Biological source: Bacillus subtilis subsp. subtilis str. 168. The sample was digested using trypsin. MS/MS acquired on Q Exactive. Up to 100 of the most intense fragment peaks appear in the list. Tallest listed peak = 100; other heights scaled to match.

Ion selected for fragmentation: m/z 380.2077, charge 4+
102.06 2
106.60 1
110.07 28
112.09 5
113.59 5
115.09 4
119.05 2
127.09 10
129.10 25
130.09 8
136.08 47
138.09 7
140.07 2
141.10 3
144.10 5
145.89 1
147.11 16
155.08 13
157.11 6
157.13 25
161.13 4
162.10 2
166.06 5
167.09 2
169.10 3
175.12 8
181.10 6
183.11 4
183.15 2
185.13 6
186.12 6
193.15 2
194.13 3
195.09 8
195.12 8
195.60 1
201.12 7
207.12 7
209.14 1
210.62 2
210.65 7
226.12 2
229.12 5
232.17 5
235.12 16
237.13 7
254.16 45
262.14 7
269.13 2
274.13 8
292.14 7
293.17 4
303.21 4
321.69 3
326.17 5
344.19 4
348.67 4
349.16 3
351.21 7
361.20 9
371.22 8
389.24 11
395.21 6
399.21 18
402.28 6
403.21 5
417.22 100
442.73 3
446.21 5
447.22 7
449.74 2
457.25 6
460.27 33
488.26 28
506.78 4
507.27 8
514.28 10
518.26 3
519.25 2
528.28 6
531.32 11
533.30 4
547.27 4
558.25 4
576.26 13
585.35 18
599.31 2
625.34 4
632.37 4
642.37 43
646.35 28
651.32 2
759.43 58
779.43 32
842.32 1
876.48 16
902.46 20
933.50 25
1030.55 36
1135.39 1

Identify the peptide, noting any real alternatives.
RPYAPGPHGPGQRK, 0.99

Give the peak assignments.
110.07: immonium H | 112.09: immonium R-NH3 | 127.09: internal-PG-CO | 129.10: y1-H2O | 130.09: y1-NH3 | 136.08: immonium Y | 141.10: internal-AP-CO | 147.11: y1 | 155.08: internal-PG | 167.09: internal-HG-CO | 169.10: internal-AP | 195.09: internal-HG | 207.12: internal-PH-CO | 226.12: internal-APG | 235.12: internal-PH | 237.13: b2-NH3 | 254.16: b2 | 292.14: internal-GPH | 293.17: y5^2 | 303.21: y2 | 321.69: y6^2 | 344.19: y10^3 | 349.16: internal-GPHG | 399.21: b3-H2O | 417.22: b3 | 446.21: internal-PGPHG | 460.27: a4 | 488.26: b4 | 507.27: y10-NH3^2 | 585.35: y5 | 625.34: y6-NH3 | 642.37: y6 | 779.43: y7 | 876.48: y8 | 933.50: y9 | 1030.55: y10

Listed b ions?
b2, b3 and b4.

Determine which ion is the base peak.
m/z 417.22 is b3: the first 3 residues (RPY), charge 1+.